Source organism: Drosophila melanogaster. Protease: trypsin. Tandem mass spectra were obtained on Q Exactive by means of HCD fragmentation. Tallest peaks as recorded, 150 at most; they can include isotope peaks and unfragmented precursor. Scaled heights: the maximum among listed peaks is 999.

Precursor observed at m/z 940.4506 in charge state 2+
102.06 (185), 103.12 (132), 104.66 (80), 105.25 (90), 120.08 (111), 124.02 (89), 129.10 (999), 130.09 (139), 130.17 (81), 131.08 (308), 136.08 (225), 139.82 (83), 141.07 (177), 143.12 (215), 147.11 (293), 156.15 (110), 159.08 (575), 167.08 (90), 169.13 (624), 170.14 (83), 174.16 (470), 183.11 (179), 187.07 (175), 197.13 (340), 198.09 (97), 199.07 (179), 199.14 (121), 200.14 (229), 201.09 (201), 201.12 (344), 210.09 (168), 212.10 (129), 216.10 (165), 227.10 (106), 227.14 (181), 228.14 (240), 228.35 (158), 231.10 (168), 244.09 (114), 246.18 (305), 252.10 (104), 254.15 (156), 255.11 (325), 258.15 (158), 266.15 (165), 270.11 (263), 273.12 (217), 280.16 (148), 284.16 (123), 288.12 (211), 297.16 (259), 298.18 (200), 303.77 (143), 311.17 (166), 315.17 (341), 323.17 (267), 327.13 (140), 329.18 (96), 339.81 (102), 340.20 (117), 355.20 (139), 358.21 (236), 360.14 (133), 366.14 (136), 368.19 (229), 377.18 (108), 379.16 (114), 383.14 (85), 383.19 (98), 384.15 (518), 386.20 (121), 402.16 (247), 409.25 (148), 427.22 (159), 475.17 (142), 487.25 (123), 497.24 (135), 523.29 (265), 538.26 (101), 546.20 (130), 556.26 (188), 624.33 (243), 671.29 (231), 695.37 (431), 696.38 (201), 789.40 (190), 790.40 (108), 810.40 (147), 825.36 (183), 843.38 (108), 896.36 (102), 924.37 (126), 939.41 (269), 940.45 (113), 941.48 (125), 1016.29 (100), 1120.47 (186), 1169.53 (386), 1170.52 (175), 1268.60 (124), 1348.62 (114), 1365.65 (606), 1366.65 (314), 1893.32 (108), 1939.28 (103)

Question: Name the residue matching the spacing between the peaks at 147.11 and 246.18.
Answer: Measured gap 99.07 versus residue mass 99.07: a match to valine (V).

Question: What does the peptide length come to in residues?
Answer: Residues: 18.

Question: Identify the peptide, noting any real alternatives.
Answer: GGISAEPVTEEDATNYVK
Estimated probability: 99%

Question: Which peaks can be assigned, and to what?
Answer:
immonium E 102.06
y1-18 129.10
y1-17 130.09
immonium Y 136.08
y1 147.11
a3 200.14
b3 228.14
y2 246.18
int GIS 258.15
int SAE-18 270.11
int PVT-18 280.16
int SAE 288.12
b4-18 297.16
int PVT 298.18
b4 315.17
int GISA 329.18
a5 358.21
b5-18 368.19
int NYV 377.18
int TNY 379.16
b5 386.20
int DATN 402.16
y3 409.25
int EPVT 427.22
int TEED 475.17
b6-18 497.24
y4 523.29
int PVTEE 556.26
y5 624.33
int PVTEED 671.29
y6 695.37
y6 iso1 696.38
y7 810.40
precursor^2+ 940.45
y10 1169.53
y11 1268.60
y12-17 1348.62
y12 1365.65
y12 iso1 1366.65